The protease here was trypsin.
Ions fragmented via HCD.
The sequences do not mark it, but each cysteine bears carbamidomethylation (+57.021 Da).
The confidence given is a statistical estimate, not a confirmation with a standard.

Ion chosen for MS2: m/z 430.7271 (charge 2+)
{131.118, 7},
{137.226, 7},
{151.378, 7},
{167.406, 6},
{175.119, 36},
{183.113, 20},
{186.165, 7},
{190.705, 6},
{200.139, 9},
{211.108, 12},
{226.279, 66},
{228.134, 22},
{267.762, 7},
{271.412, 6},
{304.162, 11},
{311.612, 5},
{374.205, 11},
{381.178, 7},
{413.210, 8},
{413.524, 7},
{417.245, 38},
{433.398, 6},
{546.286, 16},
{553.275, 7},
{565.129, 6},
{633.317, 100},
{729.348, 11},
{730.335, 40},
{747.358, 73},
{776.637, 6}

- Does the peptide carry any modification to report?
  No, nothing to report.

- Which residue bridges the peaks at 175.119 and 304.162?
  The gap amounts to 129.043; the matching residue is glutamate (E) at residue mass 129.043.

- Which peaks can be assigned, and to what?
  y1 at 175.119, a2 at 200.139, b2-NH3 at 211.108, b2 at 228.134, y2 at 304.162, y3 at 417.245, y4 at 546.286, y5 at 633.317, y6-H2O at 729.348, y6-NH3 at 730.335, y6 at 747.358

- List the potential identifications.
  LNSELER
Estimated confidence: 99%

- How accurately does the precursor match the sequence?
  Computed m/z 430.7272, giving -0.3 ppm error.

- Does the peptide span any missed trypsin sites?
  Zero.